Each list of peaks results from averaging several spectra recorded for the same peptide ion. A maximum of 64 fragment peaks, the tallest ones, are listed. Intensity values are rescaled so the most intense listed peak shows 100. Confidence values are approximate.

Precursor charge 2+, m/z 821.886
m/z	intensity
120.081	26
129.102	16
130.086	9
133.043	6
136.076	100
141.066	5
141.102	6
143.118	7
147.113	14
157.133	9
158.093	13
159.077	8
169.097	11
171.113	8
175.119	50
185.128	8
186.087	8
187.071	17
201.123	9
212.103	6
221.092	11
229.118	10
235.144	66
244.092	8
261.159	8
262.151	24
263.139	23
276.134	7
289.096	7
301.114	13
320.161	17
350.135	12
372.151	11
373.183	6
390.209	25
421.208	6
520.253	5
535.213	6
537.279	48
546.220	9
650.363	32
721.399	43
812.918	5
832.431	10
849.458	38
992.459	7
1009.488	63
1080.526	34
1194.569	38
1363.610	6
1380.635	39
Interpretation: VYGENAC[+57.0215]QALFQSR (very strong, 99%)
Modifications: carbamidomethylation on C7 | Elemental formula: C70H107N21O23S | Calculated monoisotopic mass: 1641.7569 Da | Cleavages seen: 12 of 13 | Source protein: Uncharacterized tRNA/rRNA methyltransferase YfiF (yfiF, P0AGJ5) | Residues: 110-123 | Taxon: Escherichia coli | Order not shown by the fragments: V1-Y2
Explained peaks: 175.119 [y1+], 262.151 [y2+], 390.209 [y3+], 537.279 [y4+], 650.363 [y5+], 721.399 [y6+], 849.458 [y7+], 1009.488 [y8+], 1080.526 [y9+], 1194.569 [y10+], 1380.635 [y12+], 263.139 [b2+], 320.161 [b3+], 158.093 [y1-NH3+], 373.183 [y3-NH3+], 520.253 [y4-NH3+], 832.431 [y7-NH3+], 992.459 [y8-NH3+], 546.220 [b5-NH3+], 1363.610 [b12-H2O+], 235.144 [a2+], 157.133 [int AL-CO], 159.077 [int GE-CO], 185.128 [int AL], 186.087 [int NA], 187.071 [int GE], 221.092 [int YG], 244.092 [int EN], 261.159 [int LF], 276.134 [int FQ], 289.096 [int C[+57.0215]Q], 301.114 [int GEN], 350.135 [int YGE], 372.151 [int GENA], 120.081 [imm. F], 133.043 [imm. C(cam)], 136.076 [imm. Y]

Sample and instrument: The sample originates from Escherichia coli. Dissociation method: HCD.